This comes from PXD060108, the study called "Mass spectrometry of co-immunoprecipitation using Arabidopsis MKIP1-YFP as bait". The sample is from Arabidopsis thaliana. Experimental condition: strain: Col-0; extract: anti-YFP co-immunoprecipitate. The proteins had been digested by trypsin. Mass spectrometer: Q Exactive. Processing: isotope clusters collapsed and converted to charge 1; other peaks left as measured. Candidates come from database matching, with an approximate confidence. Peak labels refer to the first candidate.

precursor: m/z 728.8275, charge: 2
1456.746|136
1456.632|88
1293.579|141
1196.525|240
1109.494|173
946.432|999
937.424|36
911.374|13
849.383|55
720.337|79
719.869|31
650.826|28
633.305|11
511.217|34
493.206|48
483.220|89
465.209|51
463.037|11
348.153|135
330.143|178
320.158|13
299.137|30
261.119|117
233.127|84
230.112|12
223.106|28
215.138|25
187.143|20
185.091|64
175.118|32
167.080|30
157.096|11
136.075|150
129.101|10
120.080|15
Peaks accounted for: 175.12 y1 | 633.31 y5 | 720.34 y6 | 849.38 y7 | 946.43 y8 | 1109.49 y9 | 1196.53 y10 | 1293.58 y11 | 261.12 b2 | 348.15 b3 | 511.22 b4 | 465.21 y8-NH3++ | 330.14 b3-H2O | 493.21 b4-H2O | 233.13 a2 | 320.16 a3 | 483.22 a4 | 1456.63 precursor | 157.10 internal PS-CO | 167.08 internal PS-H2O | 185.09 internal PS | 136.08 imm Y
Best match: YPSYPESNGTWR
Probability: 99%
Competing matches: nothing close
Modifications: none
Chemical formula: C66H89N17O21
Theoretical neutral mass: 1455.6419 Da
Error: -1.0 ppm
Matched intensity: 88%
Precursor neutral mass: 1455.640 Da
Order taken from the database: N8-W11